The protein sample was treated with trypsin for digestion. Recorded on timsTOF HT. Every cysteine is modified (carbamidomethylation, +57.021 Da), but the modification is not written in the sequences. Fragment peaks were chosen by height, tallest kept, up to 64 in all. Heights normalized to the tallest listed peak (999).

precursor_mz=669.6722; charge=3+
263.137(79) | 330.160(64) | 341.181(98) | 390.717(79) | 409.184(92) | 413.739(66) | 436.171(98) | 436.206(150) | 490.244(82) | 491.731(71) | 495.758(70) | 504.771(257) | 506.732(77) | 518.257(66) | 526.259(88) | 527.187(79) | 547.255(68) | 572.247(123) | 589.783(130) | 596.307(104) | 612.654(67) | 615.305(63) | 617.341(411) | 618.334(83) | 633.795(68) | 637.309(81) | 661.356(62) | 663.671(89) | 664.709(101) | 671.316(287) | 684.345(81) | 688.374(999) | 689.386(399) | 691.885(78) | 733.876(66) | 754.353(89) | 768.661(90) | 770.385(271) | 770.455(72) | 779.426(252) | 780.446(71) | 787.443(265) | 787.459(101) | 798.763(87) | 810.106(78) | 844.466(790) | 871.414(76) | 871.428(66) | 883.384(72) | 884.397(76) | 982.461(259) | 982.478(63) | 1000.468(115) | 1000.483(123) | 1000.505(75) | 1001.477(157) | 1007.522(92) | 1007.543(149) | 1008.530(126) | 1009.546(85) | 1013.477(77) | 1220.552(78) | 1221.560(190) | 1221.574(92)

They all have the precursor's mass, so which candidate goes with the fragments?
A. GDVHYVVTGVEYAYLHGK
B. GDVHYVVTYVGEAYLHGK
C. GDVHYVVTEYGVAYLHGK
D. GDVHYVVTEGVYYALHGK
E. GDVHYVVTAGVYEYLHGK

C = GDVHYVVTEYGVAYLHGK.

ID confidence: 0.99
Peak assignments: 263.14 internal YV, 409.18 b4, 491.73 b9-H2O^2, 495.76 y9-NH3^2, 572.25 b5, 617.34 y5, 663.67 precursor-H2O^3, 671.32 b6, 688.37 y6, 770.39 b7, 787.44 y7, 844.47 y8, 871.43 b8, 982.46 b9-H2O, 1000.47 b9, 1007.52 y9, 1220.55 b11